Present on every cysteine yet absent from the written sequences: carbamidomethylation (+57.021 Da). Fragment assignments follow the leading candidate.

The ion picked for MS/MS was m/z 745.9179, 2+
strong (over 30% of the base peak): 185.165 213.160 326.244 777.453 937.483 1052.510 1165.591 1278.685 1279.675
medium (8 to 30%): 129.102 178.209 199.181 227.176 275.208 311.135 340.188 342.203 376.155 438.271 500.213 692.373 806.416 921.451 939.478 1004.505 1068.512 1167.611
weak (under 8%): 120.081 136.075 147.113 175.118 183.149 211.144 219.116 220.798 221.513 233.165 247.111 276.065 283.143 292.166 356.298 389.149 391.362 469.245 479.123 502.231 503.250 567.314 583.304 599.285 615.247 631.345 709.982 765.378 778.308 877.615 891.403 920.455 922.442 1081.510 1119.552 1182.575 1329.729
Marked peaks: y1 +K at 147.113, y2 +K at 275.208, y3 +Y at 438.271, y4 +E at 567.314, y6 +PL at 777.453, y7 +C at 937.483, y7²⁺ at 469.245, y8 +D at 1052.510, y9 +L at 1165.591, y9²⁺ at 583.304, y10 +L at 1278.685, b2 +IV at 213.160, b3 +L at 326.244, y1-H2O at 129.102, y7-NH3 at 920.455, a2 at 185.165, internal-PL-CO at 183.149, internal-LL-CO at 199.181, internal-PL at 211.144, internal-LL at 227.176, internal-DC at 276.065, internal-YK at 292.166, internal-PLE at 340.188, internal-LLD at 342.203, internal-LDC at 389.149, internal-LLDC at 502.231, internal-PLEY at 503.250, internal-PLEYK at 631.345, imm Y at 136.075
Best match: IVLLDCPLEYKK
Estimated confidence: almost certain, 99%
PTMs: only the fixed ones | Chemical formula: C69H115N15O19S | Monoisotopic mass: 1489.8214 Da | Precursor error: -0.1 ppm | Explained intensity: 69% | Backbone bonds with an ion: 9 of 11 | Protein match: T-complex protein 1 subunit gamma (LOC113503333, A0A7E5WJN2) | Species: Trichoplusia ni | Precursor neutral mass: 1489.821 Da | Stretches of unproven order: I1-V2, P7-L8

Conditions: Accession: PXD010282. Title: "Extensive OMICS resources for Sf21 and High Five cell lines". Species in the dataset: Spodoptera frugiperda and Trichoplusia ni. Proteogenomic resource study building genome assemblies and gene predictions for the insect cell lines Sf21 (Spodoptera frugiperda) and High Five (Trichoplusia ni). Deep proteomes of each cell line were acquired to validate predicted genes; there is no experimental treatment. Sample conditions: strain: High Five; material: cells; extract: tryptic peptides, high pH reversed-phase prefractionated; method: MaxQuant Andromeda peak list, HCD FTMS. The proteins underwent trypsin digestion. The peak lists were processed by MaxQuant, which moves fragments of known charge to their 1+ m/z.